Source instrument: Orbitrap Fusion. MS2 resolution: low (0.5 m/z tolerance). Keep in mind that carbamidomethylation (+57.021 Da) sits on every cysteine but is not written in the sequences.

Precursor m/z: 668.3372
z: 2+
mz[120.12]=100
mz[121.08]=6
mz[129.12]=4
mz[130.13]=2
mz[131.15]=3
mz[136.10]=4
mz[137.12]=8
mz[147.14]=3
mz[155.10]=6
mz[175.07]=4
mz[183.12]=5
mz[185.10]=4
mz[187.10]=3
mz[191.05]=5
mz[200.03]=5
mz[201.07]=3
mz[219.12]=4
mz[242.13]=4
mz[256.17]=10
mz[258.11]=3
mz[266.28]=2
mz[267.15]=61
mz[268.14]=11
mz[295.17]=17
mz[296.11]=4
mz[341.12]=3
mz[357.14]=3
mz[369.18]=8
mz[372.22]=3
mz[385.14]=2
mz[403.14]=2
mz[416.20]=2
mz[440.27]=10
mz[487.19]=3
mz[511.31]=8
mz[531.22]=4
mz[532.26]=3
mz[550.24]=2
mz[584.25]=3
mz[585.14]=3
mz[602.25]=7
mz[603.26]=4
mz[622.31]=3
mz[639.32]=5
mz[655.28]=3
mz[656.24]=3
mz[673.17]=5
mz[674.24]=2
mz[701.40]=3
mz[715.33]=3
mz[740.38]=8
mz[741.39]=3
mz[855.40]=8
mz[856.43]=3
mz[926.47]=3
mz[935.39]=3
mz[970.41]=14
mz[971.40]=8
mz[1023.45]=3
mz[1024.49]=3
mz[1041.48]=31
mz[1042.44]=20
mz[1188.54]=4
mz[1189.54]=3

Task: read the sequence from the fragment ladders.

Precursor at m/z 668.3372 and 2+, hence neutral mass 1334.660 Da.

y ladder (C-terminus first), start = water + proton (19.018):
y? 155.10: +136.08 = residues left unassigned
y? 256.17: +101.07 = T
y? 369.18: +113.01 = L/I
y? 440.27: +71.09 = A
y? 511.31: +71.04 = A
y? 639.32: +128.01 = K/Q
y? 740.38: +101.06 = T
y? 855.40: +115.02 = D
y? 970.41: +115.01 = D
y? 1041.48: +71.07 = A
y? 1188.54: +147.06 = F
Last y ion to whole peptide (MH+): 147.13 = F

From these steps alone: FFADDT(K/Q)AALT{136.08}. L stands for leucine or isoleucine, which have the same mass.

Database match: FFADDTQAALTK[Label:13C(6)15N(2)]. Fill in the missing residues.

The gap of 136.08 is K[Label:13C(6)15N(2)], calculated 136.109.
Total: 1334.660 Da calculated, 1334.660 Da from the precursor.

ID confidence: 99%
Labelled peaks:
- 267.15: a2
- 1041.48: y10
- 1042.44: y10 iso1
- 295.17: b2
- 970.41: y9
- 440.27: y4
- 256.17: y2
- 740.38: y7
- 511.31: y5
- 971.40: y9 iso1
- 855.40: y8
- 137.12: y1-H2O
- 369.18: y3
- 155.10: y1
- 639.32: y6
- 1188.54: y11
- 856.43: y8 iso1
- 1023.45: y10-H2O
- 622.31: y6-NH3
- 741.39: y7 iso1
- 1189.54: y11 iso1